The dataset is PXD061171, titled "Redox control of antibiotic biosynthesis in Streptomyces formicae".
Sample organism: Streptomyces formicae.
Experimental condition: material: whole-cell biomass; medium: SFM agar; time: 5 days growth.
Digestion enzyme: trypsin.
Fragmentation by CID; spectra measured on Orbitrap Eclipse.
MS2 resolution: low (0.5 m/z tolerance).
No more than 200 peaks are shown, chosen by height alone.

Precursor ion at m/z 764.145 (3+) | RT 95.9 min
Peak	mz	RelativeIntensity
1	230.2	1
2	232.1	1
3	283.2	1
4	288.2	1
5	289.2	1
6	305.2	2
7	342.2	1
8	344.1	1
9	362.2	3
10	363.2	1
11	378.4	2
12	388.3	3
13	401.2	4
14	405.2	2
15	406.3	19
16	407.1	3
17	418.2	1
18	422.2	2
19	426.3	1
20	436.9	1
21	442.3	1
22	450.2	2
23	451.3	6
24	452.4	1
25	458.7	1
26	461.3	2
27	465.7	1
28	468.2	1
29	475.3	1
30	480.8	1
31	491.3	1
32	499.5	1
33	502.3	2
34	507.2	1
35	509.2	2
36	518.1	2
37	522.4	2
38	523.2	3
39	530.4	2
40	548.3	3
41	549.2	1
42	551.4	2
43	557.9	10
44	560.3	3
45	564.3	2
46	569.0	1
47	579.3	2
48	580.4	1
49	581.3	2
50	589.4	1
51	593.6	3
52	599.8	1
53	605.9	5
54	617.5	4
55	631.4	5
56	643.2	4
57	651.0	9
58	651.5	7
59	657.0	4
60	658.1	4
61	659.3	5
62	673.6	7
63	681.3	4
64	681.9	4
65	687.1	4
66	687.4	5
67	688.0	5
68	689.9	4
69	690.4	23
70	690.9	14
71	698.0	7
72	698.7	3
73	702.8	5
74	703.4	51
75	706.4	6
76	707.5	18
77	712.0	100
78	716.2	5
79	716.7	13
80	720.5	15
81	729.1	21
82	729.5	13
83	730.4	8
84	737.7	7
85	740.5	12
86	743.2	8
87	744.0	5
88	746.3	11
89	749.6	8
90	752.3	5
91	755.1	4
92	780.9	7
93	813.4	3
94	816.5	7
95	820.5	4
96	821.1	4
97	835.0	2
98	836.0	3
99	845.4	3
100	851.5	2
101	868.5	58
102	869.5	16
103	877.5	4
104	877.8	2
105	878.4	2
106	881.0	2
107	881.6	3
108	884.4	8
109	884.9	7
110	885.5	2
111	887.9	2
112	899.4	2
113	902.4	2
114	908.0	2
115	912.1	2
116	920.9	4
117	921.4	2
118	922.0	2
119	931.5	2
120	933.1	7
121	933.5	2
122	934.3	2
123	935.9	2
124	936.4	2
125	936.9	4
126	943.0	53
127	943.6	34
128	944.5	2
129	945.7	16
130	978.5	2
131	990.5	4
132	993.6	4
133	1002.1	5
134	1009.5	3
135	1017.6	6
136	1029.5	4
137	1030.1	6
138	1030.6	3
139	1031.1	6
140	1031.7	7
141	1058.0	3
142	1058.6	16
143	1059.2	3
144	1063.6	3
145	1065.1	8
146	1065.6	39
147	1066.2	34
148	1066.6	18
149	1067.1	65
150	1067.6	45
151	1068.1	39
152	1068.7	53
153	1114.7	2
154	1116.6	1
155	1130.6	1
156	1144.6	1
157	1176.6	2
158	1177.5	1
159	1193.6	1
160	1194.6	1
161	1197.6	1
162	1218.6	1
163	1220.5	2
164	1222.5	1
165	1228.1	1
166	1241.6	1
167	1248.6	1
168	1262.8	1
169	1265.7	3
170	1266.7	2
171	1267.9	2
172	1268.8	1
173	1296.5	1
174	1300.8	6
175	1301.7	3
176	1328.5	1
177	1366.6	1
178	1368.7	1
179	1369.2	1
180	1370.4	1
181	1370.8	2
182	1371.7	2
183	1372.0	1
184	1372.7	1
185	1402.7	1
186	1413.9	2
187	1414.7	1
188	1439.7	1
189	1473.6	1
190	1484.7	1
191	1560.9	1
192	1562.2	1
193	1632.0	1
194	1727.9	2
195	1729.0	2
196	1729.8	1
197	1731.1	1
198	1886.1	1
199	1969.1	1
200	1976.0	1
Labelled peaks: 401.2 y3, 406.3 b1, 407.1 b1 isotope, 560.3 b3, 651.0 y9++, 659.3 b4, 703.4 b8-H2O++ or b8-NH3++, 707.5 y10++, 712.0 b8++, 816.5 y12++, 868.5 y8, 869.5 y8 isotope, 877.5 b6, 881.0 b12++, 943.0 y15++, 945.7 b13++, 990.5 b7, 1002.1 b14++, 1058.6 b15++, 1300.8 y9, 1301.7 y9 isotope
Shortlist: {"[TMTpro]-TPGVAFLK[TMTpro]PGIAELLR": "99%"}
Mods: a TMTpro tag on the N-terminus and a TMTpro tag on K8
Matched intensity: 31%
Cleavages seen: 10 of 15
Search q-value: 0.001
Residues the ladder does not order: P2-G3, A5-F6, P9-A12